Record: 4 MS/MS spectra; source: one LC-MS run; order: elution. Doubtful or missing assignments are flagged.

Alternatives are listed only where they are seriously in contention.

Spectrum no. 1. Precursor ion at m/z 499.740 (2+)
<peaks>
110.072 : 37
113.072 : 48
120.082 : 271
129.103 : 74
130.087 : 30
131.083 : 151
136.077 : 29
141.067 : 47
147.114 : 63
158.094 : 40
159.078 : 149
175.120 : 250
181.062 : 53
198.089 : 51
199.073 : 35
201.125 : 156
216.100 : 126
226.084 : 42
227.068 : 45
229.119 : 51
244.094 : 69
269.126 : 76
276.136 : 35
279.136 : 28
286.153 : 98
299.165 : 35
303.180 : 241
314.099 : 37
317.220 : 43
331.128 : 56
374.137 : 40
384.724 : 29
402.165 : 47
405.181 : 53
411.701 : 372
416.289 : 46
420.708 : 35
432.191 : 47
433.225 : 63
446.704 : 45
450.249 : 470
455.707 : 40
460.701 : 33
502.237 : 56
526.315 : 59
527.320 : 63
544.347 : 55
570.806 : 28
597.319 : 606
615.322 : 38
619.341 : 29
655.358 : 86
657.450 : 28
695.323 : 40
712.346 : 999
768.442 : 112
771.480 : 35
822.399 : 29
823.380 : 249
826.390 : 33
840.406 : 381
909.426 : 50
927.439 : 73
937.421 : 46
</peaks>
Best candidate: ASQDFFQR
Est. probability: 99%
Formula: C44H63N13O14
Marked peaks:
* 712.35 = y5
* 597.32 = y4
* 450.25 = y3
* 840.41 = y6
* 411.70 = y6-H2O++
* 120.08 = immonium F
* 175.12 = y1
* 823.38 = y6-NH3
* 303.18 = y2
* 131.08 = a2
* 159.08 = b2
* 216.10 = int(SQ)
* 286.15 = y2-NH3
* 269.13 = b3-H2O
* 927.44 = y7
* 244.09 = int(QD)
* 433.23 = y3-NH3
* 331.13 = int(SQD)
* 198.09 = int(SQ-H2O)
* 909.43 = y7-H2O
* 402.17 = b4
* 141.07 = b2-H2O
* 695.32 = y5-NH3
* 158.09 = y1-NH3
* 455.71 = y7-NH3++
* 276.14 = int(FQ)
* 299.17 = y4++
* 420.71 = y6++
* 822.40 = y6-H2O
Apparently also in the isolation window: KM[+15.9949]EPLNNLQVAVK (3+, m/z 500.61): y1 147.11, y3 317.22, b3 405.18, y4 416.29, b4 502.24, y5 544.35, b5 615.32, y7 771.48

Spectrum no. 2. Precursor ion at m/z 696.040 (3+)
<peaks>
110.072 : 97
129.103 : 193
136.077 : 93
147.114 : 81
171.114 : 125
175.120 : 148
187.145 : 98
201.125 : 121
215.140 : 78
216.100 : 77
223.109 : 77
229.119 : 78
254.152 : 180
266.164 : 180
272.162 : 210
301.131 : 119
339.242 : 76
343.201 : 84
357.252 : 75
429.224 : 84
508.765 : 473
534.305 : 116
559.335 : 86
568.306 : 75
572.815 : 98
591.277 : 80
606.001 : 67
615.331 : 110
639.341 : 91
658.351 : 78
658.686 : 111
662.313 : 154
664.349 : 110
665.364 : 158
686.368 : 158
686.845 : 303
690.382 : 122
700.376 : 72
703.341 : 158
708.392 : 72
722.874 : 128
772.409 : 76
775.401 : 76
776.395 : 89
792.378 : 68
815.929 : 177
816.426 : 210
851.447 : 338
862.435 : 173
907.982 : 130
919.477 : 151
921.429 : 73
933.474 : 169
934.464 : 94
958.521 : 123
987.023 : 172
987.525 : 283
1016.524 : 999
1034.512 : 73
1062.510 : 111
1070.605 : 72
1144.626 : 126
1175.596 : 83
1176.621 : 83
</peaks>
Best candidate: IGTLASVYHKPPSAFVEGGR
Est. probability: 99%
Formula: C95H148N26O27
Marked peaks:
* 1016.52 = y10
* 508.77 = y10++
* 851.45 = y16++
* 987.53 = y19++ 13C
* 816.43 = y15++ 13C
* 272.16 = b3
* 266.16 = int(HK)
* 254.15 = b3-H2O
* 815.93 = y15++
* 987.02 = y19++
* 919.48 = y9
* 175.12 = y1
* 907.98 = y17++
* 722.87 = y13++
* 1144.63 = y11
* 171.11 = b2
* 958.52 = y18++
* 201.13 = int(VE-CO)
* 301.13 = int(YH)
* 658.69 = y19+++ 13C
* 664.35 = y6
* 187.15 = int(TL-CO)
* 572.82 = y11++
* 110.07 = immonium H
* 136.08 = immonium Y
* 639.34 = y18+++
* 429.22 = int(YHK)
* 343.20 = int(GTLA)
* 215.14 = int(TL)
* 658.35 = y19+++
* 229.12 = int(VE)
* 772.41 = y14++
* 1070.61 = b10

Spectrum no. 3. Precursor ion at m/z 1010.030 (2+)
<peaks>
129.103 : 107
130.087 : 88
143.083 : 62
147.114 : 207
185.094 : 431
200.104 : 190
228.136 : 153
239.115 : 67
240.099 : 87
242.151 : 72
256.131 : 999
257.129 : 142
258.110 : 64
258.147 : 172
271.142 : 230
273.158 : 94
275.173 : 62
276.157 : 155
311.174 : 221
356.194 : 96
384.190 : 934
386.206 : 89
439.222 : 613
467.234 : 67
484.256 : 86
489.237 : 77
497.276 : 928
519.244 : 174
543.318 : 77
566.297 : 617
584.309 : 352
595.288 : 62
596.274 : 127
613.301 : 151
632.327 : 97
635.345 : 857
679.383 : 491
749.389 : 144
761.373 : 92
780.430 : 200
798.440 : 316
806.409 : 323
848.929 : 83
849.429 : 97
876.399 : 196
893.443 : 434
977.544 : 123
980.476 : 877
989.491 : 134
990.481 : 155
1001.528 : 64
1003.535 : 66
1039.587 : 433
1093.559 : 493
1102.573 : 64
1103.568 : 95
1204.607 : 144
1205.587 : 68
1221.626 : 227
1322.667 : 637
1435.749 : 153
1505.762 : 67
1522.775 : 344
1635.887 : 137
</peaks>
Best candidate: [+42.0106]-AAAQLSLTQLSSGNPVYEK
Est. probability: 99%
Formula: C88H143N23O31
Marked peaks:
* 256.13 = b3
* 384.19 = b4
* 497.28 = b5
* 980.48 = y9
* 635.35 = y5
* 1322.67 = y12
* 566.30 = b6-H2O
* 439.22 = y3
* 1093.56 = y10
* 679.38 = b7-H2O
* 893.44 = y8
* 1039.59 = b10
* 185.09 = b2
* 584.31 = b6
* 1522.78 = y14
* 806.41 = y7
* 798.44 = b8
* 271.14 = int(AAQ)
* 1221.63 = y11
* 311.17 = int(NPV)
* 147.11 = y1
* 780.43 = b8-H2O
* 200.10 = int(AQ)
* 258.15 = y2-H2O
* 276.16 = y2
* 228.14 = a3
* 1435.75 = y13
* 749.39 = y6
* 129.10 = y1-H2O
* 356.19 = a4
* 130.09 = y1-NH3
* 489.24 = int(PVYE)
* 242.15 = int(QL)
* 1505.76 = y14-NH3
* 143.08 = int(AA)

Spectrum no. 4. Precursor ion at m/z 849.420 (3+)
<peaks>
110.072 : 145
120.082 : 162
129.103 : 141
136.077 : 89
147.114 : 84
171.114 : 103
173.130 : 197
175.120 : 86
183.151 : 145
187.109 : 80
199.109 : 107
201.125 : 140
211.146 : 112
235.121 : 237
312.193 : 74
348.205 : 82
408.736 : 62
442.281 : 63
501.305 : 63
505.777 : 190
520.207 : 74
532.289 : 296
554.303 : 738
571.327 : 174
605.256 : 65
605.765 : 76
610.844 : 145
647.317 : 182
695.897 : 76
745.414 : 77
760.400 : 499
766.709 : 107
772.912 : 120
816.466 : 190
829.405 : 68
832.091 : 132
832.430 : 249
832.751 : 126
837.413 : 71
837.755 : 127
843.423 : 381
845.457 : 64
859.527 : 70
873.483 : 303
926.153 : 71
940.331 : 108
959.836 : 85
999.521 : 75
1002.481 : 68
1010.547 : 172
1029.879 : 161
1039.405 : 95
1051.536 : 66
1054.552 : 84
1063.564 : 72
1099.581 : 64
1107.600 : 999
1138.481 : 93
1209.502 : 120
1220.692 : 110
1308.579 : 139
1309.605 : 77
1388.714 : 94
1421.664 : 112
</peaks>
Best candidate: C[+57.0215]EEHQLC[+57.0215]VVAVLPHILDTGAAGR as its M+1 isotope
Est. probability: 50%
Other candidates: C[+57.0215]EEHQ[+0.9840]LC[+57.0215]VVAVLPHILDTGAAGR (prob. 25%); EC[+57.0215]EHQ[+0.9840]LC[+57.0215]VVAVLPHILDTGAAGR (prob. 15%)
Marked peaks, taking the likeliest candidate:
* 1107.60 = y11
* 554.30 = y11++
* 760.40 = y8
* 843.42 = precursor-NH3+++
* 873.48 = y9
* 532.29 = y6
* 235.12 = int(PH)
* 505.78 = y10++
* 647.32 = y7
* 1010.55 = y10
* 610.84 = y12++
* 110.07 = immonium H
* 183.15 = int(LP-CO)
* 1308.58 = b11-NH3
* 1209.50 = b10-NH3
* 211.15 = int(LP)
* 1421.66 = b12-NH3
* 1220.69 = y12
* 940.33 = b7-NH3
* 171.11 = int(VA)
* 1039.41 = b8-NH3
* 1138.48 = b9-NH3
* 175.12 = y1
* 348.21 = int(LPH)
* 695.90 = y14++
* 520.21 = b8-NH3++
* 605.26 = b10-NH3++

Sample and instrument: The sample is from Homo sapiens. How were the ions fragmented? By HCD.